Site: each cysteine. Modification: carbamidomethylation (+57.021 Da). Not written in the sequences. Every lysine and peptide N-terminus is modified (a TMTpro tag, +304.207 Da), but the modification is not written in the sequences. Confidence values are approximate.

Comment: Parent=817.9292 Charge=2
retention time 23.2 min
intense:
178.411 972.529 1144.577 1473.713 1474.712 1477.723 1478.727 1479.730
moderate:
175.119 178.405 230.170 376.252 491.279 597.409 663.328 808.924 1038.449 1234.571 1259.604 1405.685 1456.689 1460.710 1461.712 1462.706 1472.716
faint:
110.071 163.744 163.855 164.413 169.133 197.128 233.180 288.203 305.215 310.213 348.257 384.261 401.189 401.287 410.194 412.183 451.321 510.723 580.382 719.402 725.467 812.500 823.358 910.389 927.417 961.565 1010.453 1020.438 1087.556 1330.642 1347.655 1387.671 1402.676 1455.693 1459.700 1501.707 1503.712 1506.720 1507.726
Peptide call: ADGDCSQPVLLR [0.99]
PTMs: only the fixed ones
Formula: C62[13C]7H116N18[15N]2O23S
Calculated monoisotopic mass: 1633.8418 Da
Explained intensity: 39%
Backbone bonds with an ion: 10 of 11
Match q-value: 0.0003
Protein match: Isoform 3 of Kazrin (KAZN, Q674X7-3)
Protein positions: 62-73
Taxon: Homo sapiens
Precursor neutral mass: 1633.844 Da
Annotated peaks: 1144.577 [y10], 972.529 [y8], 1038.449 [b7], 1259.604 [y11], 491.279 [b2], 175.119 [y1], 663.328 [b4], 597.409 [y5], 376.252 [b1], 808.924 [p-H2O 2+], 1234.571 [b9], 1020.438 [b7-H2O], 580.382 [y5-NH3], 812.500 [y7], 310.213 [PVL internal], 305.215 [tag ion], 1347.655 [b10], 910.389 [b6], 823.358 [b5], 384.261 [y3-NH3], 401.287 [y3], 1010.453 [a7], 348.257 [a1], 288.203 [y2], 725.467 [y6], 1087.556 [y9]

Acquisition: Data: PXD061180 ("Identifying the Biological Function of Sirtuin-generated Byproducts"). Sample source (organism): Homo sapiens. Experimental condition: strain: HCT116; material: cell lysate; extract: soluble fraction after 48-58 °C heat gradient; multiplexed treatments: water control, O-acetyl-ADP-ribose, ADP-ribose, nicotinamide, NAD, AMP (1 mM each). Enzyme: trypsin. Spectra were recorded on Orbitrap Fusion Lumos using HCD fragmentation.